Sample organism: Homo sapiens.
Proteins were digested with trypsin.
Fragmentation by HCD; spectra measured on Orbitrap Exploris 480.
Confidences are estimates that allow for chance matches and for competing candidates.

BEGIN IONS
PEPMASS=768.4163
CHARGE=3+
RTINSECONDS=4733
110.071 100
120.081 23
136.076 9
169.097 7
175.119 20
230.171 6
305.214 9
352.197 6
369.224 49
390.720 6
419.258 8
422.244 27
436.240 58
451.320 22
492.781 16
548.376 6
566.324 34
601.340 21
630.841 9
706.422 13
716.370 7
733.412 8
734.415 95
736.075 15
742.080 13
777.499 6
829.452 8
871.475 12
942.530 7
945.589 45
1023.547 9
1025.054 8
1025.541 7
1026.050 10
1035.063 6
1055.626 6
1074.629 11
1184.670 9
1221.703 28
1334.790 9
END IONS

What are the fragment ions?
175.119 -> y1, 369.224 -> y3, 419.258 -> b1, 566.324 -> b2, 734.415 -> b4, 871.475 -> b5, 436.240 -> b5++, 492.781 -> b6++, 630.841 -> b8++, 352.197 -> y3-NH3, 777.499 -> y7-H3PO4, 945.589 -> y9-H3PO4, 1025.541 -> y9-H2O, 1074.629 -> y10-H3PO4, 1221.703 -> y11-H3PO4, 1334.790 -> y12-H3PO4, 706.422 -> a4, 169.097 -> internal PA, 110.071 -> H immonium, 120.081 -> F immonium, 305.214 -> intact tag

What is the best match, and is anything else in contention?
[+304.2071]-NFPAHIFEPAVLLT[+79.9663]PPR
Assignment confidence: 99%